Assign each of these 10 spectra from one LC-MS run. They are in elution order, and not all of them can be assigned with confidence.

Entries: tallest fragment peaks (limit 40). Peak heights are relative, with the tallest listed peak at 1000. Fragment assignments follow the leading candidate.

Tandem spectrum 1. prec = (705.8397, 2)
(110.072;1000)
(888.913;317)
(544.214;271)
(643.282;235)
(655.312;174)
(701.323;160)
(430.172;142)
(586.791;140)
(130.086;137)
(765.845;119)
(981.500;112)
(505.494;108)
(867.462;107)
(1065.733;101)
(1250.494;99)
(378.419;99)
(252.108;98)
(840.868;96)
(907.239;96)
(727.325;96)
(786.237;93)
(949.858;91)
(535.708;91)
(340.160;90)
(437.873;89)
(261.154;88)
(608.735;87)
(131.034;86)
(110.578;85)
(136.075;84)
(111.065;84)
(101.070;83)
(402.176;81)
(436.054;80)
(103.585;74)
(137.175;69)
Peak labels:
mz,ion
261.154,y2 +NK
655.312,y6
867.462,y8 +VI
981.500,y9 +N
430.172,b3 +[+27.9949]-TYH
544.214,b4 +N
643.282,b5 +V
130.086,y1-NH3
402.176,a3
252.108,internal HN
110.072,immonium H
136.075,immonium Y
Shortlist: {"[+27.9949]-TYHNVIAGEHNK": "uncertain, 40%"}

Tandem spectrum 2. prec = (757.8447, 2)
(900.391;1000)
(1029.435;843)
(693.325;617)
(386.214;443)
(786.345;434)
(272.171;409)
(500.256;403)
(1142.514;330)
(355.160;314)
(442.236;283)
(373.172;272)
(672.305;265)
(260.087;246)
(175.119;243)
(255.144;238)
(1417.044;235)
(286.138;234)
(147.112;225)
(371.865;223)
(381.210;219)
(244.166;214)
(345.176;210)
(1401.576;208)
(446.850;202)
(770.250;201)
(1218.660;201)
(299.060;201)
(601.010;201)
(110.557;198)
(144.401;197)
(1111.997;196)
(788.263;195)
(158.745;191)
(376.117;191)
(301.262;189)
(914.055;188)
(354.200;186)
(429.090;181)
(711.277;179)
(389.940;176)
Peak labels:
mz,ion
175.119,y1 +R
272.171,y2 +P
386.214,y3 +N
500.256,y4 +N
672.305,y6 +GN[+0.9840]
786.345,y7 +N
1029.435,y9 +EN
1142.514,y10 +L
286.138,b3 +IGD
373.172,b4 +S
255.144,y2-NH3
355.160,b4-H2O
345.176,a4
260.087,internal GDS
Shortlist: {"IGDSLENNGN[+0.9840]NNPR": "favoured, 70%", "IGDSLENNGNN[+0.9840]NPR": "outside chance, 20%", "IGDSLENNGNNN[+0.9840]PR": "outside chance, 5%"}

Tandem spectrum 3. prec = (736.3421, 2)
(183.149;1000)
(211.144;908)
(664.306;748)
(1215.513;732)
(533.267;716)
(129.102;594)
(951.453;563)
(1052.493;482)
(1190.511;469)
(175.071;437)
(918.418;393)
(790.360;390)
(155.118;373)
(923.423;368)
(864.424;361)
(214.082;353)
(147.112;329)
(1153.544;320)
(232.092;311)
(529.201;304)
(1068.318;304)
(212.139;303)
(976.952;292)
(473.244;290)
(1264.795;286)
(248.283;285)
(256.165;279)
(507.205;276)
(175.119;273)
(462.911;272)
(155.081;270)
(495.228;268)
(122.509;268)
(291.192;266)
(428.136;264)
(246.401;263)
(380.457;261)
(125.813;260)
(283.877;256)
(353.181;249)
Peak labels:
mz,ion
175.119,y1 +R
533.267,y5
664.306,y6 +M
864.424,y8 +TV
951.453,y9 +S
1052.493,y10 +T
1153.544,y11 +T
175.071,b2 +SS
232.092,b3 +G
214.082,b3-H2O
790.360,b9-H2O
Shortlist: {"SSGSTTSTVMGDSVR": "probable, 90%"}
Modifications: none; Elemental formula: C56H98N18O26S; Precursor mass error: +5.2 ppm

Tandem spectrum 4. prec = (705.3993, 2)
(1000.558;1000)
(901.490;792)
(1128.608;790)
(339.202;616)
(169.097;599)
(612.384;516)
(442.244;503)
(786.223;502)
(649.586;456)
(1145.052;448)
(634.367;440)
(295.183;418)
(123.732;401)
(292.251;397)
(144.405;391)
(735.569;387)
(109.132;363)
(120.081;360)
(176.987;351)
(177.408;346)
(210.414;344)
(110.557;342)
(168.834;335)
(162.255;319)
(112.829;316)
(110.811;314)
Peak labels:
mz,ion
612.384,y5
901.490,y8 +MSA
1000.558,y9 +V
1128.608,y10 +Q
169.097,b2 +AP
442.244,y8-H2O^2
339.202,internal PLQ
Shortlist: {"APLQVMSAPNLLR": "probable, 90%"}
Modifications: none; Elemental formula: C62H108N18O17S; Precursor mass error: -1.4 ppm

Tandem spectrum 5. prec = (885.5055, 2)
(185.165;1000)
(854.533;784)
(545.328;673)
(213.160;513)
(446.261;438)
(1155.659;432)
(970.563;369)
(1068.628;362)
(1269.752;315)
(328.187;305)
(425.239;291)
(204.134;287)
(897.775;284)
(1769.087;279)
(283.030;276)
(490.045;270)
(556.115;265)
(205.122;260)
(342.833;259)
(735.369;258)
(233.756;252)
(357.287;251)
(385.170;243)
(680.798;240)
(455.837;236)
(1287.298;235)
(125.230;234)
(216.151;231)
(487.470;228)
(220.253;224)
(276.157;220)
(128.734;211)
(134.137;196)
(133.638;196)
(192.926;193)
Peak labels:
mz,ion
204.134,y2 +GK
446.261,y4 +EL
545.328,y5 +V
854.533,y8 +PLV
1068.628,y10 +VD
1155.659,y11 +S
213.160,b2 +VI
328.187,b3 +D
185.165,a2
425.239,internal VDPL
Shortlist: {"VIDSSLSVDPLVVELGK": "probable, 90%"}
Modifications: none; Elemental formula: C79H136N18O27; Precursor mass error: +8.0 ppm

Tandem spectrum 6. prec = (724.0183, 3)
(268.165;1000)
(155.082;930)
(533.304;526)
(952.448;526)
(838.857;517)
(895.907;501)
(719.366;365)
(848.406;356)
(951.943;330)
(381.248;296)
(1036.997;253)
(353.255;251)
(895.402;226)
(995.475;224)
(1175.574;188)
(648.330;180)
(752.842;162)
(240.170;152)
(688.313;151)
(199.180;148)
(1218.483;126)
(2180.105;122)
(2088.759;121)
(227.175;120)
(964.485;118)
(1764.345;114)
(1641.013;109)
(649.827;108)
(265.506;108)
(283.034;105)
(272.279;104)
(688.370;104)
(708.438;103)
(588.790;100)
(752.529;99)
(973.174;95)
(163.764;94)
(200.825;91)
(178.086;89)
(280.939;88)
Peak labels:
mz,ion
533.304,y5
648.330,y6 +D
719.366,y7 +A
848.406,y8 +E
995.475,y9 +F
752.842,y13^2
838.857,y15^2 +GD
895.402,y16^2 +L
951.943,y17^2 +L
1036.997,y19^2 +GI
155.082,b2 +PG
268.165,b3 +I
381.248,b4 +L
964.485,b9
1175.574,b11 +PN
240.170,a3
353.255,a4
199.180,internal IL-CO
227.175,internal IL
952.448,y17^2 M+1
Shortlist: {"PGILLGDEFPNFEADTTVGR with a sodium ion in place of a proton (+21.982 Da); the site is not settled": "probable, 90%"}

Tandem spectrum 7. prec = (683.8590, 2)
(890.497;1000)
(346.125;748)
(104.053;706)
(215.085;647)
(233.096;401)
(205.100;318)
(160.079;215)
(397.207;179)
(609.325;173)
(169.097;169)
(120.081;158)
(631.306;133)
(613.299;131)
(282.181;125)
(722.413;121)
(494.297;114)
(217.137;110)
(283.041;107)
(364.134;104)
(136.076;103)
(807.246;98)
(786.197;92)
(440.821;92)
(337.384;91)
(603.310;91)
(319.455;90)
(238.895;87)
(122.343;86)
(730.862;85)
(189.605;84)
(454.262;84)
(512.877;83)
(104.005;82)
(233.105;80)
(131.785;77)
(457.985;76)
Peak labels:
mz,ion
494.297,y4
609.325,y5 +D
722.413,y6 +I
890.497,y8 +PA
233.096,b2 +MT
364.134,b3 +M
215.085,b2-H2O
346.125,b3-H2O
205.100,a2
169.097,internal PA
282.181,internal IPA
397.207,internal PAID
631.306,internal PAIDSF
104.053,immonium M
120.081,immonium F
Shortlist: {"MTMIPAIDSFLK": "secure, 99%"}
Modifications: none; Elemental formula: C62H103N13O17S2; Precursor mass error: -0.1 ppm

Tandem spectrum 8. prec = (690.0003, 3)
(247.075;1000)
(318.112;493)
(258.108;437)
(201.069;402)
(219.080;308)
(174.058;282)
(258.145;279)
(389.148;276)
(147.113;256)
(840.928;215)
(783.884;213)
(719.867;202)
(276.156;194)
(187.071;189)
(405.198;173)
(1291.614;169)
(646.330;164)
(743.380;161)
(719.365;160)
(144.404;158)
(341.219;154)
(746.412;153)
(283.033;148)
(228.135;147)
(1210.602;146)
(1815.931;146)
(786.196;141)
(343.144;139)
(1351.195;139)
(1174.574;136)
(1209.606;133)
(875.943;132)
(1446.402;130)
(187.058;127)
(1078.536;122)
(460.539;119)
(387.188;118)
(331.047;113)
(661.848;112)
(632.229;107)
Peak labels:
mz,ion
147.113,y1 +K
276.156,y2 +E
1209.606,y10
661.848,y11^2 +L
719.365,y12^2 +D
783.884,y13^2 +E
875.943,y15^2 +AI
247.075,b2 +MD
318.112,b3 +A
389.148,b4 +A
258.145,y2-H2O
1078.536,y9-NH3
219.080,a2
187.071,internal DA
228.135,internal LN
258.108,internal DAA
341.219,internal LNL
719.867,y12^2 M+1
1210.602,y10 M+1
Shortlist: {"MDAAIEDLNQSLNLLEEK with a sodium ion in place of a proton (+21.982 Da) (unlocalised)": "probable, 90%"}

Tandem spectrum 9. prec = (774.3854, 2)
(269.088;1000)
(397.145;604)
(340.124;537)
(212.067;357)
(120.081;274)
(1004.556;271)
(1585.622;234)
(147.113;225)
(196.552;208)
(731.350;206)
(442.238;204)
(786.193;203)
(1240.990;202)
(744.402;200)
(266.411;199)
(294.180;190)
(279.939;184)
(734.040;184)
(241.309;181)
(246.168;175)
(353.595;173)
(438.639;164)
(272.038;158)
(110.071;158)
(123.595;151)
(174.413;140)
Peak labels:
mz,ion
147.113,y1 +K
294.180,y2 +F
744.402,y6
1004.556,y8 +FL
212.067,b2 +N[-17.0265]N
269.088,b3 +G
340.124,b4 +A
397.145,b5 +G
110.071,immonium H
120.081,immonium F
Shortlist: {"N[-17.0265]NGAGFFLEHLAFK": "outside chance, 35%", "NN[-17.0265]GAGFFLEHLAFK": "outside chance, 35%"}

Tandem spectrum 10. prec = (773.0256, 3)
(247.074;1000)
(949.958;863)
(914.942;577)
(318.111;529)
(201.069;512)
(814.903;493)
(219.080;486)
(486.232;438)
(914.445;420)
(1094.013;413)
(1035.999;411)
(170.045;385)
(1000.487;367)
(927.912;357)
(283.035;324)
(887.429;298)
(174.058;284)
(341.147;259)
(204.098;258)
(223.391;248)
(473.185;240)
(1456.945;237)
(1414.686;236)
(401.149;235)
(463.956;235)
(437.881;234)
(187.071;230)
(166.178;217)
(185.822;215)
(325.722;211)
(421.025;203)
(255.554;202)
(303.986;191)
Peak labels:
mz,ion
204.098,y2 +GQ
914.445,y16^2
949.958,y17^2 +A
1000.487,y18^2 +T
1035.999,y19^2 +A
247.074,b2 +MD
318.111,b3 +A
187.071,y2-NH3
401.149,b4-H2O
219.080,a2
914.942,y16^2 M+1
Shortlist: {"MDATAAELVEERDTALDFLGQ and a sodium ion in place of a proton (+21.982 Da), position not fixed by the fragments": "uncertain, 40%"}

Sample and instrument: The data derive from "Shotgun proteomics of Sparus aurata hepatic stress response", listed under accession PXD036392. The sample material stems from Sparus aurata. Recorded for this sample: material: liver; trial: hypoxia; time: 48 h. enzyme=trypsin. The measurements were made on Q Exactive.